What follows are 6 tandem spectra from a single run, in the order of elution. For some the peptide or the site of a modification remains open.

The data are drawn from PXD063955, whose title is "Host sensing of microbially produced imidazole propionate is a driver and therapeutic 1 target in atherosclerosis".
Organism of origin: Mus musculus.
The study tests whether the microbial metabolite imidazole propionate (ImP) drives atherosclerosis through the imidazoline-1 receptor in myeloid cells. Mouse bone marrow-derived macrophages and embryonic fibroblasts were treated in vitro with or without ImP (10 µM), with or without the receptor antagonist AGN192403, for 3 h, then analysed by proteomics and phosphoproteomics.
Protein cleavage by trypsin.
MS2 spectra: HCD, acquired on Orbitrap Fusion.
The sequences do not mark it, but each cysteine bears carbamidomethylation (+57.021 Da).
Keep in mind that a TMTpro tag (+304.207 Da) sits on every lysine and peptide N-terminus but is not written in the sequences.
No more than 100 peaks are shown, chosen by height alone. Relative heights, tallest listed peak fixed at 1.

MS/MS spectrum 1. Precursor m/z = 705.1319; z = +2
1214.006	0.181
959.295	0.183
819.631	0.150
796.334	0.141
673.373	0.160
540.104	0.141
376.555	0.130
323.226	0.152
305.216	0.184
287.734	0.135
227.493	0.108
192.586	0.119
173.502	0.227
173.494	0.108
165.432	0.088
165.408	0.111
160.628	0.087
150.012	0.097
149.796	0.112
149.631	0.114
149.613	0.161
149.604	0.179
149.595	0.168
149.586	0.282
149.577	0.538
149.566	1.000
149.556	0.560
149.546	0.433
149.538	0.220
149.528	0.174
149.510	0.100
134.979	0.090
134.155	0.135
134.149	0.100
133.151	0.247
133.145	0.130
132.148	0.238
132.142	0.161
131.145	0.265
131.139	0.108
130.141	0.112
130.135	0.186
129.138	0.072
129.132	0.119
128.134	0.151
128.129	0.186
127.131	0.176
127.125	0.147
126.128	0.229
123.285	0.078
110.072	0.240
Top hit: no peptide assigned

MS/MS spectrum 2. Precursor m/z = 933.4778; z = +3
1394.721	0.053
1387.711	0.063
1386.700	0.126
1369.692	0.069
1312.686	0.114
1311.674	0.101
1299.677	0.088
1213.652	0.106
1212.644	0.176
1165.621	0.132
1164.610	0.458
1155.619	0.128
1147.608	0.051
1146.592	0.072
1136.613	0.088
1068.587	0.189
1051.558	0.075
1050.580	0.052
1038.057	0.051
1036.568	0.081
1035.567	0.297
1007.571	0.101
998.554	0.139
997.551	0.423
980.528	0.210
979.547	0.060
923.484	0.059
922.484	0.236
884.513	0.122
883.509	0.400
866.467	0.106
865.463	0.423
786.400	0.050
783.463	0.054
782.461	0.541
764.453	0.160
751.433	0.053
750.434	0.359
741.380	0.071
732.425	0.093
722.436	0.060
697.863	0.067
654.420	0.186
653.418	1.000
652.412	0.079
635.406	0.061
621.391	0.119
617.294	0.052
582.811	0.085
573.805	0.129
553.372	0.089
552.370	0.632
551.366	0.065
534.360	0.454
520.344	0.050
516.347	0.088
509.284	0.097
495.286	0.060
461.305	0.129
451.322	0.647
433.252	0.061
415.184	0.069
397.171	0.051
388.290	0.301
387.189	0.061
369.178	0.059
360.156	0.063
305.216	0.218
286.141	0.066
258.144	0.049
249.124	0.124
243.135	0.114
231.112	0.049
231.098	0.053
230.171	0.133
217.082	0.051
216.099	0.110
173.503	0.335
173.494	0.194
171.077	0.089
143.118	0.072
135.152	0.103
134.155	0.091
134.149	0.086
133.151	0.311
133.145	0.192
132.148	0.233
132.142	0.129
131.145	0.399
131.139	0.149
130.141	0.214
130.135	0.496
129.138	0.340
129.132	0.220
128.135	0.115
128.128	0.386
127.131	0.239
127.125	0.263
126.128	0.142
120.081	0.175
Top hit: no reliable match

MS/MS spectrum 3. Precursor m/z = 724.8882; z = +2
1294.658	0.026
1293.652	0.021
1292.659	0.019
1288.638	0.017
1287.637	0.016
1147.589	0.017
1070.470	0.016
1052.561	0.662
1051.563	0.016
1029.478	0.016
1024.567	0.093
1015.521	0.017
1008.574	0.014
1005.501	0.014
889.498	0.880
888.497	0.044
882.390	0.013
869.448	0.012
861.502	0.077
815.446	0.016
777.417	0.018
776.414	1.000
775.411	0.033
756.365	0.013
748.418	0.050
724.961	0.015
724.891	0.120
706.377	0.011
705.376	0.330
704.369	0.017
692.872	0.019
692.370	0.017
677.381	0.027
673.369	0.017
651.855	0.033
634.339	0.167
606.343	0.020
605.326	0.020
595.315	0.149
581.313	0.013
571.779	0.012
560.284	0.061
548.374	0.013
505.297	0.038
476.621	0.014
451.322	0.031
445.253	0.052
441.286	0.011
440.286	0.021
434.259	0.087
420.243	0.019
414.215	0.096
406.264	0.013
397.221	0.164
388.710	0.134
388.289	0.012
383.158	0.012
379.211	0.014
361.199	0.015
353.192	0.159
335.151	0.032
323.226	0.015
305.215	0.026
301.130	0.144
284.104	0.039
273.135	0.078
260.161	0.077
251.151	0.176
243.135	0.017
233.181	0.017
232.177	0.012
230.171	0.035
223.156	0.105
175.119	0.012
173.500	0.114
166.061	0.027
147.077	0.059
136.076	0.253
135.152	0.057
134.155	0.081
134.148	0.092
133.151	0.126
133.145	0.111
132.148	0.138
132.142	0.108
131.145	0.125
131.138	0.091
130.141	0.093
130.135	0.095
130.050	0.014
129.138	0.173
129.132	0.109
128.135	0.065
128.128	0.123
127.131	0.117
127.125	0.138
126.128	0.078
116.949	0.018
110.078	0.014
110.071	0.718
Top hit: no reliable match

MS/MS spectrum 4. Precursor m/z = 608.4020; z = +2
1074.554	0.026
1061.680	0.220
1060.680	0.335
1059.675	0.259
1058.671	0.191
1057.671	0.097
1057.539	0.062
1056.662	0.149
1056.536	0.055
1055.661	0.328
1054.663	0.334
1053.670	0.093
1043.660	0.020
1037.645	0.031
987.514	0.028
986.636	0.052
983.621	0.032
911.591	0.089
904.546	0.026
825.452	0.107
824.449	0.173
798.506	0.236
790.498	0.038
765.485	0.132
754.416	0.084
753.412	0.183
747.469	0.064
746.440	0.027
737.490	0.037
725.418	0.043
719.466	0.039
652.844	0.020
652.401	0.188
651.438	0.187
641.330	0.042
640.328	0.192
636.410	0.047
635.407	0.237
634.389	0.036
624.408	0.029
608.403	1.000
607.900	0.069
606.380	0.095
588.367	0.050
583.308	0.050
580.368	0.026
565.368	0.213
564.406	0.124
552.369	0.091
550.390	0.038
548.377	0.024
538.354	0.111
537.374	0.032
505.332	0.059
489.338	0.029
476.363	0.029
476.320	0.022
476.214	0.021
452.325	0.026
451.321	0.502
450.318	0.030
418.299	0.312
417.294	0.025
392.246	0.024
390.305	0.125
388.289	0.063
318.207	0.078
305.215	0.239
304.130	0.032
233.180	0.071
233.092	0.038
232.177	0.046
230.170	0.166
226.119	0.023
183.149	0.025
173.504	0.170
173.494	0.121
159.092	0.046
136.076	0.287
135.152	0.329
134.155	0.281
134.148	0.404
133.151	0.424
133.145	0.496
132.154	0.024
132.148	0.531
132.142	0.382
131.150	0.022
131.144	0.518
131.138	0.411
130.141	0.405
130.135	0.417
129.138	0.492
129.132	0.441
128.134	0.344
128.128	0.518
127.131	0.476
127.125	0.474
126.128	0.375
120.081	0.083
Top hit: none found
Several fragments fit a peptide of similar m/z: SITIANQTNCPLYVTK [z=4] - 451.321 [y1] | 505.332 [b2] | 552.369 [y2] | 606.380 [b3] | 651.438 [y3] | 719.466 [b4] | 790.498 [b5] | 904.546 [b6]

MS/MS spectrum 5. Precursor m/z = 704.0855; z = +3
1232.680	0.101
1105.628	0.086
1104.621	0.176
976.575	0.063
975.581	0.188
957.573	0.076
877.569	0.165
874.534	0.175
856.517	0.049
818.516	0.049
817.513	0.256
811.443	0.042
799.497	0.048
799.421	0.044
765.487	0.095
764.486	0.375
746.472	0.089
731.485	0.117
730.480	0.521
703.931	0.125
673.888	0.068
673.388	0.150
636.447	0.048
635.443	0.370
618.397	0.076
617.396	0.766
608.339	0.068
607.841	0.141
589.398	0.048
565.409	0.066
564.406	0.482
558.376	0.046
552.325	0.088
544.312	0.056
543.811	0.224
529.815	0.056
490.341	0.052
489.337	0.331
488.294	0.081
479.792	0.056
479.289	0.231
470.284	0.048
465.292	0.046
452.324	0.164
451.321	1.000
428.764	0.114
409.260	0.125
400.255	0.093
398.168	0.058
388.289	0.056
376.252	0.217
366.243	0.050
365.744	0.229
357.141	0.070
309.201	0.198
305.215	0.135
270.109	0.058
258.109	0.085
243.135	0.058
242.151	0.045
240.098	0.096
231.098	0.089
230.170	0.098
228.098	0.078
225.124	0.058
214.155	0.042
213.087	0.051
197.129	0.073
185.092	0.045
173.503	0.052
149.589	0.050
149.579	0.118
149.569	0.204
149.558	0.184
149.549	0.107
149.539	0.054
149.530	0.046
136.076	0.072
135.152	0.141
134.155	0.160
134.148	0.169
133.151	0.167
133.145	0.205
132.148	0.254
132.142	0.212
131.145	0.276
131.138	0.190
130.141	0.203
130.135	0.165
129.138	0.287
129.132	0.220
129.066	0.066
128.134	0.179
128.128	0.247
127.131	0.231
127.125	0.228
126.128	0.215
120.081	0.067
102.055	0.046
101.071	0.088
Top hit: not identified
Several fragments fit a peptide of similar m/z: AIQLSGTEQLEALK [z=3] - 451.321 [y1] | 489.337 [b2] | 564.406 [y2] | 617.396 [b3] | 635.443 [y3] | 730.480 [b4] | 764.486 [y4] | 817.513 [b5] | 874.534 [b6] | 877.569 [y5] | 975.581 [b7] | 1104.621 [b8] | 1232.680 [b9]

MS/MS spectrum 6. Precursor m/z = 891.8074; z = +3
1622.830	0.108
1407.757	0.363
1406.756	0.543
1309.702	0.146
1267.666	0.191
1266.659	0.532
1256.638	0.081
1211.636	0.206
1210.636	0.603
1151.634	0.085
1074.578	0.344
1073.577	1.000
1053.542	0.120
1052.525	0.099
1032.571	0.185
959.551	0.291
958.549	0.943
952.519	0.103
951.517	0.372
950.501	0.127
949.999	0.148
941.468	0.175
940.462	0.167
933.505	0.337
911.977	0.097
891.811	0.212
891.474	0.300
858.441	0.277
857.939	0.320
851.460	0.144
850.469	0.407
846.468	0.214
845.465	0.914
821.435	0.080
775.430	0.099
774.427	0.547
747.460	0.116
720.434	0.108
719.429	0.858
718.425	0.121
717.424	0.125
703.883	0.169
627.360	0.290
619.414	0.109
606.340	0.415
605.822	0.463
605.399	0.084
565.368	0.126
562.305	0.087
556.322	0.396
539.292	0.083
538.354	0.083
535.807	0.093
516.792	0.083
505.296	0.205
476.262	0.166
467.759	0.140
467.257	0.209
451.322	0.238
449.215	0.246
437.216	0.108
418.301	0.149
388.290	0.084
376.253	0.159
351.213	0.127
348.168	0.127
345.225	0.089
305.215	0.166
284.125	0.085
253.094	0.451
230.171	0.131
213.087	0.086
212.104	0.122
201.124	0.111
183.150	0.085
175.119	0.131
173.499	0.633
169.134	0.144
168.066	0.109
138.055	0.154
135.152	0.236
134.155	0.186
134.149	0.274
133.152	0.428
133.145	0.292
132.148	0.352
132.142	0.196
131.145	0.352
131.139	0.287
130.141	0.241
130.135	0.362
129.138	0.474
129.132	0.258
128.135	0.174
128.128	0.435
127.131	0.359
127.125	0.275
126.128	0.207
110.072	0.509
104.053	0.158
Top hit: AETLMTVTDPVHDIAFAPNLGR as its M+1 isotope
Match probability: 90%
Fragment matches: 175.119 [y1] | 345.225 [y3] | 556.322 [y5] | 627.360 [y6] | 774.427 [y7] | 845.465 [y8] | 958.549 [y9] | 1073.577 [y10] | 1210.636 [y11] | 605.822 [y11^2+] | 1309.702 [y12] | 1406.756 [y13] | 703.883 [y13^2+] | 1622.830 [y15] | 911.977 [y17^2+] | 376.253 [b1] | 505.296 [b2] | 606.340 [b3] | 719.429 [b4] | 850.469 [b5] | 951.517 [b6] | 1151.634 [b8] | 1266.659 [b9] | 857.939 [b13^2+] | 949.999 [b15^2+] | 539.292 [y5-NH3] | 933.505 [b6-H2O] | 1032.571 [b7-H2O] | 891.474 [prec^3+] | 201.124 [int(TV)] | 212.104 [int(PN)] | 213.087 [int(DP)] | 253.094 [int(HD)] | 437.216 [int(HDIA)] | 449.215 [int(DPVH)] | 104.053 [immonium M] | 110.072 [immonium H] | 305.215 [whole tag] | 126.128 [reporter] | 127.125 [reporter] | 127.131 [reporter] | 128.128 [reporter] | 128.135 [reporter] | 129.132 [reporter] | 129.138 [reporter] | 130.135 [reporter] | 130.141 [reporter] | 131.139 [reporter] | 131.145 [reporter] | 132.142 [reporter] | 132.148 [reporter] | 133.145 [reporter] | 133.152 [reporter] | 134.149 [reporter] | 134.155 [reporter] | 135.152 [reporter] | 720.434 [b4 isotope] | 775.430 [y7 isotope] | 846.468 [y8 isotope] | 858.441 [b13^2+ isotope] | 891.811 [prec^3+ isotope] | 950.501 [b15^2+ isotope] | 952.519 [b6 isotope] | 959.551 [y9 isotope] | 1074.578 [y10 isotope] | 1211.636 [y11 isotope] | 1267.666 [b9 isotope] | 1407.757 [y13 isotope]